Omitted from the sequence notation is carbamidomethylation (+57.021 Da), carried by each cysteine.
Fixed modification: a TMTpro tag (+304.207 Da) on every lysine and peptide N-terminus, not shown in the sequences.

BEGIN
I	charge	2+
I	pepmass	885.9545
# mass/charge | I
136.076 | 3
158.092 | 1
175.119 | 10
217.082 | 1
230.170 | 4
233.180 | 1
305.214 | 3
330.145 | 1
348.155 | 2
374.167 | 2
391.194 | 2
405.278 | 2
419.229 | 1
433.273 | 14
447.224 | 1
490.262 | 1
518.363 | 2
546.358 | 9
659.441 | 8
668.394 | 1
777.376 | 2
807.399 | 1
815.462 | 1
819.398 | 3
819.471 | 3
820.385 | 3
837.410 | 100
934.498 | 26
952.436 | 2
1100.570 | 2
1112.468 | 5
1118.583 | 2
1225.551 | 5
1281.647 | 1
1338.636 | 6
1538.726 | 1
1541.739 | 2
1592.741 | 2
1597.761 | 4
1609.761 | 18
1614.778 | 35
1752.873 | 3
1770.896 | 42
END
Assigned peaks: y1 +R at 175.119; y3 +SE at 391.194; y4 +V at 490.262; y7 +PSY at 837.410; y8 +D at 952.436; y9 +C at 1112.468; y10 +I at 1225.551; y11 +L at 1338.636; b1 +Q at 433.273; b2 +L at 546.358; b3 +I at 659.441; b4 +C at 819.471; b5 +D at 934.498; b7 +PS at 1118.583; b8 +Y at 1281.647; y1-NH3 at 158.092; y3-NH3 at 374.167; y7-H2O at 819.398; y7-NH3 at 820.385; b7-H2O at 1100.570; a1 at 405.278; a2 at 518.363; prec at 1770.896; internal-SE at 217.082; internal-PSY-H2O at 330.145; internal-PSY at 348.155; internal-PSYV at 447.224; Y immonium at 136.076; tag ion at 305.214
Potential peptides:
1. QLICDPSYVSER (prob. 0.99)
Precursor mass error: +0.1 ppm
Backbone bonds with an ion: 9 of 11
Source protein: Rab GDP dissociation inhibitor (GDI2, A0A9F3QTF2)
Taxon: Python bivittatus
Precursor neutral mass: 1769.894 Da
Order taken from the database: P6-S7, S10-E11

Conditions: The sample material stems from Python bivittatus. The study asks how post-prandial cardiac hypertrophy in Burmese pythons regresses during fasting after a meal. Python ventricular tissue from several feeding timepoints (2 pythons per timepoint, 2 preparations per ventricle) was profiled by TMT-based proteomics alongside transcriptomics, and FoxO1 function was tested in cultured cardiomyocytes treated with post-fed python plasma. Recorded for this sample: material: heart ventricle tissue; mixed: pooled feeding timepoints (TMT multiplex). Proteolysis: trypsin. Data were collected on Q Exactive HF-X. Where isotope peaks gave a fragment's charge, it was converted to its singly charged m/z.